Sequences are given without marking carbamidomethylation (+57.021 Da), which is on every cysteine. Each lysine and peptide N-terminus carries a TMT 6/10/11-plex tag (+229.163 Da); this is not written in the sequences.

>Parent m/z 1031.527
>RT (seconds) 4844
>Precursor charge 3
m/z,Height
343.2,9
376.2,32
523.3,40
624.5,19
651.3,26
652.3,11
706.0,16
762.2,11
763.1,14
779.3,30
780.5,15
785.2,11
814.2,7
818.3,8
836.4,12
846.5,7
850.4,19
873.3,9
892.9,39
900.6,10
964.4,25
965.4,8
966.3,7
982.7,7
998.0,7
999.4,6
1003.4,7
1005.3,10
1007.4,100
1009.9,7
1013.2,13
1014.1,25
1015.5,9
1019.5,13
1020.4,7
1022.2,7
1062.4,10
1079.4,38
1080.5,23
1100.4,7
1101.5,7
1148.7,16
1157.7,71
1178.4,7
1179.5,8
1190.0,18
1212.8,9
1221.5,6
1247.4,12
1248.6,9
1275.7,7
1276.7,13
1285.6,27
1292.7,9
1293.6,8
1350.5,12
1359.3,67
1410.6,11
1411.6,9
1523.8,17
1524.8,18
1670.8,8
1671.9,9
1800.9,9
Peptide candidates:
#1 LPSTGEGTQ[+0.9840]FYLFENVDNAQQFK, more likely than not, 65%
#2 LPSTGEGTQFYLFEN[+0.9840]VDNAQQFK, less likely, 10%
#3 LPSTGEGTQFYLFENVDN[+0.9840]AQQFK, less likely, 10%
Protein match: Heme oxygenase 2 (HMOX2, P30519) | Protein positions: 177-199 | Species: Homo sapiens | Observed mass: 3091.559 Da
What each peak is, taking the likeliest candidate: 376.2 -> y1, 523.3 -> y2, 651.3 -> y3, 779.3 -> y4, 850.4 -> y5, 964.4 -> y6, 1079.4 -> y7, 1178.4 -> y8, 1292.7 -> y9, 785.2 -> y11^2, 343.2 -> b1, 814.2 -> b6, 1524.8 -> b12, 763.1 -> b12^2, 1671.9 -> b13, 836.4 -> b13^2, 1800.9 -> b14, 1007.4 -> b16^2, 1157.7 -> b19^2, 1221.5 -> b20^2, 1285.6 -> b21^2, 1359.3 -> b22^2, 1062.4 -> y7-NH3, 1148.7 -> b19-H2O^2, 1276.7 -> b21-H2O^2, 652.3 -> y3 M+1, 965.4 -> y6 M+1, 1080.5 -> y7 M+1, 1293.6 -> y9 M+1

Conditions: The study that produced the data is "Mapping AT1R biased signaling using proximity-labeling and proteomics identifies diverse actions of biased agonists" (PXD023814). The sample derives from Homo sapiens. Cleavage enzyme: trypsin. The peptide ions were fragmented by CID. The fragment scans are low resolution (about ±0.5 m/z).